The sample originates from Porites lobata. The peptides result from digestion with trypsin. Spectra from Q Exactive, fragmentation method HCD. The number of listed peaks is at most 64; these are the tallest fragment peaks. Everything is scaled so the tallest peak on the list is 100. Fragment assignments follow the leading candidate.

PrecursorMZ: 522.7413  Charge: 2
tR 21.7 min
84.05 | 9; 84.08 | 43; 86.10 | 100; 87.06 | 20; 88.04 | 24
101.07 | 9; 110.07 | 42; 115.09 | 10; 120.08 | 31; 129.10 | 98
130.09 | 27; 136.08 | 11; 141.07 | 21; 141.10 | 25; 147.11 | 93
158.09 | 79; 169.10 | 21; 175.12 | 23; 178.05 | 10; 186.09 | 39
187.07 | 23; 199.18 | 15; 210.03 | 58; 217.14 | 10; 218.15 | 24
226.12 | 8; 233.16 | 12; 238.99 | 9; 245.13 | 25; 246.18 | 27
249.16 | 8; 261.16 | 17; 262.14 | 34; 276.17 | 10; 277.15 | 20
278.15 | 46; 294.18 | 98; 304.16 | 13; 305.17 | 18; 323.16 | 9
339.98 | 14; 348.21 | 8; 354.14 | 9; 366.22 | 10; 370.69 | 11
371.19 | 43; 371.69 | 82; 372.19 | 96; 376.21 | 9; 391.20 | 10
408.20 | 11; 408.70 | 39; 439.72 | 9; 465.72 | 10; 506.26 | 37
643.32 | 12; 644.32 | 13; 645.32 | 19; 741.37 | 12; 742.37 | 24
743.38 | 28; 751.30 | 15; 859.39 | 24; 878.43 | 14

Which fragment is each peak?
y1 +K	147.11
y2 +F	294.18
y4 +PD	506.26
y5 +H	643.32
y7 +SE	859.39
y8++ +A	465.72
b2 +NA	186.09
b7	751.30
y1-H2O	129.10
y1-NH3	130.09
y2-H2O	276.17
y2-NH3	277.15
y3-H2O	391.20
a1	87.06
a2	158.09
int. SEH	354.14
Imm-E-H2O	84.05
Imm-K-NH3	84.08
Imm-D	88.04
Imm-H	110.07
Imm-F	120.08

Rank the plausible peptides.
NASEHPDFK
P(correct): 99%

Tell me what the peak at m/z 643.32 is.
m/z 643.32 is labelled y5, which refers to the last 5 residues (HPDFK), charge 1+.

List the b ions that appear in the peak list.
b2 and b7.